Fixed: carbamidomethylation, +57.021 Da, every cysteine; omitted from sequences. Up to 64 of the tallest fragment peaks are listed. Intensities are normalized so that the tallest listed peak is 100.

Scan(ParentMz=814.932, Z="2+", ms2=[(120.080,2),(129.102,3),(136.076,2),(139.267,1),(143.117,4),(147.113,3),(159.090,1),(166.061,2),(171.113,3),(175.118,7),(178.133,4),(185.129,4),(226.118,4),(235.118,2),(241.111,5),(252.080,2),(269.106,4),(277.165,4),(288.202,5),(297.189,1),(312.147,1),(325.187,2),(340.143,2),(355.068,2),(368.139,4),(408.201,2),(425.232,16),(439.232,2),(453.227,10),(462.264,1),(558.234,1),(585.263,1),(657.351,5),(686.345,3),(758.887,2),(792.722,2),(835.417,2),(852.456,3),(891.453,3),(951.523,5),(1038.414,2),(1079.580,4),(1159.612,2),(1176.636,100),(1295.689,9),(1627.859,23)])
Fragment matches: 175.118 (y1 +R), 462.264 (y4 +SVT), 852.456 (y7 +NIY), 951.523 (y8 +V), 1079.580 (y9 +Q), 1176.636 (y10 +P), 657.351 (y11^2 +H), 185.129 (b2 +IA), 453.227 (b4 +MH), 891.453 (b8), 1159.612 (y10-NH3), 1295.689 (y11-H2O), 425.232 (a4), 226.118 (PQ internal), 235.118 (HP internal), 241.111 (MH-CO internal), 269.106 (MH internal), 325.187 (PQV internal), 340.143 (AMH internal), 439.232 (PQVN internal), 136.076 (imm(Y))
ID: IAMHPQVNIYSVTR
Match confidence: 0.99
PTMs: none
Formula: C72H117N21O20S
Theoretical neutral mass: 1627.8504 Da
Matched intensity: 71%
Bond coverage: 9 of 13
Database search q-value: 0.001
Protein's organism: Rattus norvegicus

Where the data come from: The analysed material came from Rattus norvegicus. Experimental condition: material: bone marrow mesenchymal stem cells (lysate); pull-down: IgG control; extract: immunoprecipitate. Proteins were digested with trypsin. The instrument was Q Exactive. Multiply charged fragments may be listed at their singly charged m/z, since the data were charge-deconvoluted.